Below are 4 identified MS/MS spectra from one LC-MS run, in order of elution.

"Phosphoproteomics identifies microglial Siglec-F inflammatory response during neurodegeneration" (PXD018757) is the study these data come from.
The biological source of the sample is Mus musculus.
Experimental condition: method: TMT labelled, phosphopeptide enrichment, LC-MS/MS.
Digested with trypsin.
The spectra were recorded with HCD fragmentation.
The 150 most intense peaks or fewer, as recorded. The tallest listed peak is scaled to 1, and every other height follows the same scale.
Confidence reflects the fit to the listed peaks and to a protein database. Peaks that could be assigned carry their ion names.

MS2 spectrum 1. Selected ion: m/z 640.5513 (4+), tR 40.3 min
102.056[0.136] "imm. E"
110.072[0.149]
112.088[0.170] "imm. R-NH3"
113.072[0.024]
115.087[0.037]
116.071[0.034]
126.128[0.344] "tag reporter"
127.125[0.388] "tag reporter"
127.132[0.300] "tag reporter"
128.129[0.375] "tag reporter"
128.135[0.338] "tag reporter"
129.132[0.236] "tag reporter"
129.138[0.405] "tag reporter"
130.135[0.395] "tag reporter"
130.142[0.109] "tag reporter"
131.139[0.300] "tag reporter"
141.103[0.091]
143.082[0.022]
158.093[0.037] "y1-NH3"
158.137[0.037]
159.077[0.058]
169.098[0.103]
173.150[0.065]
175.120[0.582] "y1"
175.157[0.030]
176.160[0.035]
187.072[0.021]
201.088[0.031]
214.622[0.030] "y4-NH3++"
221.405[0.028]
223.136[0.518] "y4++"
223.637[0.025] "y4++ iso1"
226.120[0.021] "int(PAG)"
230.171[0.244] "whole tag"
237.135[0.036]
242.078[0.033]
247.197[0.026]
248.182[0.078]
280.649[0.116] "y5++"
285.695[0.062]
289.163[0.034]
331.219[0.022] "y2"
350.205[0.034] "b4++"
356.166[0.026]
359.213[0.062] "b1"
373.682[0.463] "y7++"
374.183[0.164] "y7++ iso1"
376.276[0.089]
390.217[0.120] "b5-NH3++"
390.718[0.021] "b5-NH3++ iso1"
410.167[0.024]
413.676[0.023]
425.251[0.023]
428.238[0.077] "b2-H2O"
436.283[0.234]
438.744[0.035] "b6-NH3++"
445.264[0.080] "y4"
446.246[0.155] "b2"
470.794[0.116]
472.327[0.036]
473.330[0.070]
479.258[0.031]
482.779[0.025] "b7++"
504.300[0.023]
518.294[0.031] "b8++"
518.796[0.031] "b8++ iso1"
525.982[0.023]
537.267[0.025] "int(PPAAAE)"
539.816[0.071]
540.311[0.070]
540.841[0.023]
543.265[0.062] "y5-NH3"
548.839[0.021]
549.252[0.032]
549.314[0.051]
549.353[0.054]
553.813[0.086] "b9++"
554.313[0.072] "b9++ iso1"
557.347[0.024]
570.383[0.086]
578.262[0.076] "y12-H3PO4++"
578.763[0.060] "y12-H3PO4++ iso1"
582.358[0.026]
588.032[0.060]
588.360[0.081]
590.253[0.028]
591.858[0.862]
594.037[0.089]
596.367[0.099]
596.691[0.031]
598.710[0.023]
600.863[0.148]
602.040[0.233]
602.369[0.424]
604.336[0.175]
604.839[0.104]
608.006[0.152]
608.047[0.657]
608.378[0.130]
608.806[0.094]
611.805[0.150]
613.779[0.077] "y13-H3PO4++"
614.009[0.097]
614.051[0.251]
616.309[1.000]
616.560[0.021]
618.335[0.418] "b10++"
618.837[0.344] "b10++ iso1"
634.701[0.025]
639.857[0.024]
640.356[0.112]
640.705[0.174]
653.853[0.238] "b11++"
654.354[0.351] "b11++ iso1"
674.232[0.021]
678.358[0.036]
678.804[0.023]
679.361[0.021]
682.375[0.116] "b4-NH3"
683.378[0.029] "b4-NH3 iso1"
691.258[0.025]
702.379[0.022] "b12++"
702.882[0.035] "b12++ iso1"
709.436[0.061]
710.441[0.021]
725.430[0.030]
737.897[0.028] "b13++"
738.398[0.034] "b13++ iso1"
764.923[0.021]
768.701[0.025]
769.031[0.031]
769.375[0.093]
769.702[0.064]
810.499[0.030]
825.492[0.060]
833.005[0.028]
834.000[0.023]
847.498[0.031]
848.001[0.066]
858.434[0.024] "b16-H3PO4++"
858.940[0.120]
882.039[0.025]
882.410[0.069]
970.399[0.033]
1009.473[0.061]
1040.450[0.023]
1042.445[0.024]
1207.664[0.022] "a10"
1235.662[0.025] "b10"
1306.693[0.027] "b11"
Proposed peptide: (tmt)-ESPRPPAAAEAPAGS(ph)DGEDGGRR (high)

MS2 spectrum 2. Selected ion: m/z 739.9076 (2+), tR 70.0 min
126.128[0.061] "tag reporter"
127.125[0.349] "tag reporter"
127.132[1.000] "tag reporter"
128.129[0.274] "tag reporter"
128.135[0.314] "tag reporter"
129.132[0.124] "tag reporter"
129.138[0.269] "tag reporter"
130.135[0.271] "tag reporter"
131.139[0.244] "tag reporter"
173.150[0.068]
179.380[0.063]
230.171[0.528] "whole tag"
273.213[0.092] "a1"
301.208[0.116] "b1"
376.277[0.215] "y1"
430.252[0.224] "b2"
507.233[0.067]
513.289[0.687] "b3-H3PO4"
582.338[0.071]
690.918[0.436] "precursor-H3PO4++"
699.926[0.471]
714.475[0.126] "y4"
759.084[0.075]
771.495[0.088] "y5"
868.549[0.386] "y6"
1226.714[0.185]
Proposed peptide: (tmt)-AET(ph)PGPQIK(tmt) (high)

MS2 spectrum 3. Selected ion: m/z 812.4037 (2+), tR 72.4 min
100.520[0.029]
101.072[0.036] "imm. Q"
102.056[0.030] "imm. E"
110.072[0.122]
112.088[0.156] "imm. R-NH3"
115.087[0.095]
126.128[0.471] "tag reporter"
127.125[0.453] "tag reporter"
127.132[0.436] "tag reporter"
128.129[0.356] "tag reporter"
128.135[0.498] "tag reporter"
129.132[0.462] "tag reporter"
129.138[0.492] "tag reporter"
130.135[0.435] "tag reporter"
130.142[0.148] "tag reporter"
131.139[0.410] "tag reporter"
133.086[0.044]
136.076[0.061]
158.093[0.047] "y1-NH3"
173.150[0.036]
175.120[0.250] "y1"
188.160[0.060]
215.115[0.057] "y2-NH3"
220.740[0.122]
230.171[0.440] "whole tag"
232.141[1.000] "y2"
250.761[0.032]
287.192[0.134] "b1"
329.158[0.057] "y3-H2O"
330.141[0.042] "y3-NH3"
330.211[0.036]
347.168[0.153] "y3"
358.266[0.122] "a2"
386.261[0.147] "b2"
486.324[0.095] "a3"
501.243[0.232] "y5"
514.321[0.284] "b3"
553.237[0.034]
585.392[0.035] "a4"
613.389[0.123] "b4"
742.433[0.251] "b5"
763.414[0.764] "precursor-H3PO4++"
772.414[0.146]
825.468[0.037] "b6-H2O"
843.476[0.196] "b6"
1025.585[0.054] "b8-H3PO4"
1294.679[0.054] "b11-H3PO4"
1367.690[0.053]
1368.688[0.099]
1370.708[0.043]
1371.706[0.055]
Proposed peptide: (tmt)-GVQVETIS(ph)PGDGR (high)

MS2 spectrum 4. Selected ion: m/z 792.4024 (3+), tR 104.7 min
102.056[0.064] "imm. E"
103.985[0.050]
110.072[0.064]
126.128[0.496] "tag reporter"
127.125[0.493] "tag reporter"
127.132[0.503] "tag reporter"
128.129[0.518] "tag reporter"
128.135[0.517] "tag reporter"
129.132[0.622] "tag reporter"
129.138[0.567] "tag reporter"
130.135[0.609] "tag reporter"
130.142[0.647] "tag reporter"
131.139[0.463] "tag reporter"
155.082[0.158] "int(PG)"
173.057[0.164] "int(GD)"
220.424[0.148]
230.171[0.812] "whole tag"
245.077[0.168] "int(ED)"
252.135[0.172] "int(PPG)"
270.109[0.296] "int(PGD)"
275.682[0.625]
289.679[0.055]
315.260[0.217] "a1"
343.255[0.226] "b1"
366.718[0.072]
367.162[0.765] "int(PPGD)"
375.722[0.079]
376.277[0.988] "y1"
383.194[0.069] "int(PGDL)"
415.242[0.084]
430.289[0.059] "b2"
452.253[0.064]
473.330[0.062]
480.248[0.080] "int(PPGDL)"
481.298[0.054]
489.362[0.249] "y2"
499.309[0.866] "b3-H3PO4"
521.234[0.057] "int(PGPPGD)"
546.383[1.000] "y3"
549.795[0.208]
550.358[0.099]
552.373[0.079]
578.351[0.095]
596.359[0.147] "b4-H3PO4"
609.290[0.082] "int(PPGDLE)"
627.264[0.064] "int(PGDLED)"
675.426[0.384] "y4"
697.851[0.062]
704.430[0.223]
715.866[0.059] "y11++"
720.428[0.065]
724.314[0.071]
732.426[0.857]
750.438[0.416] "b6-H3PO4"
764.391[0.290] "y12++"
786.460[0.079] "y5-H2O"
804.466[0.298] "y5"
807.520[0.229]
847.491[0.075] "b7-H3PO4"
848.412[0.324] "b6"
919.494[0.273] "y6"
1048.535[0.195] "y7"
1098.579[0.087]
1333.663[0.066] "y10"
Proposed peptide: (tmt)-ISS(ph)PPGPPGDLEDEEGLK(tmt) (high)